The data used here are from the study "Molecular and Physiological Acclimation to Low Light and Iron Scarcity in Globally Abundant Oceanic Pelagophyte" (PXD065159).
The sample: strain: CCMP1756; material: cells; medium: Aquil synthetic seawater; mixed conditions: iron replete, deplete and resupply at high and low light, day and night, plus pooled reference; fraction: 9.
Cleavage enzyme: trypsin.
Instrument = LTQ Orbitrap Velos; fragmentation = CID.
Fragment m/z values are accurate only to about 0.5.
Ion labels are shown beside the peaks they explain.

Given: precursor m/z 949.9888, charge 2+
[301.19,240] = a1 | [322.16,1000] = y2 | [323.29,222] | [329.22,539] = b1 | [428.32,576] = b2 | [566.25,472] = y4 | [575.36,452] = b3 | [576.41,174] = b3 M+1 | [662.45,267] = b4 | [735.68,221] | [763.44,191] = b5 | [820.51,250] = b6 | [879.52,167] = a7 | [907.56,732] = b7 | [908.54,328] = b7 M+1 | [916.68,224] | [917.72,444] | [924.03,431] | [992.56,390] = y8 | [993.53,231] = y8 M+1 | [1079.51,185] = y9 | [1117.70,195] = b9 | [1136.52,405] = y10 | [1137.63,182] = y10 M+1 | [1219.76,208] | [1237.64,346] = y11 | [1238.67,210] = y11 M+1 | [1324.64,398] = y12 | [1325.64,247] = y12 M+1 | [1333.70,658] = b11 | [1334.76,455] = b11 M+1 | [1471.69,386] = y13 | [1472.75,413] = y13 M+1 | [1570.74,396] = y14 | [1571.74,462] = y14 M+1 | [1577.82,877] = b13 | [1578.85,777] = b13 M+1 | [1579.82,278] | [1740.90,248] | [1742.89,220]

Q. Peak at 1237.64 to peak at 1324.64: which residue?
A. The separation is 87.00, consistent with serine (S) at residue mass 87.03.

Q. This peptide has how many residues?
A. It contains 15 residues.

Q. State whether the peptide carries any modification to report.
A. Yes, it has a TMT 6/10/11-plex tag on the N-terminus.

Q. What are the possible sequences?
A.
  (tmt)-VVFSTGSPLTDEDFR - 99%

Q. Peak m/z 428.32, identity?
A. Peak at m/z 428.32, assigned b2: the first 2 residues (VV), charge 1+.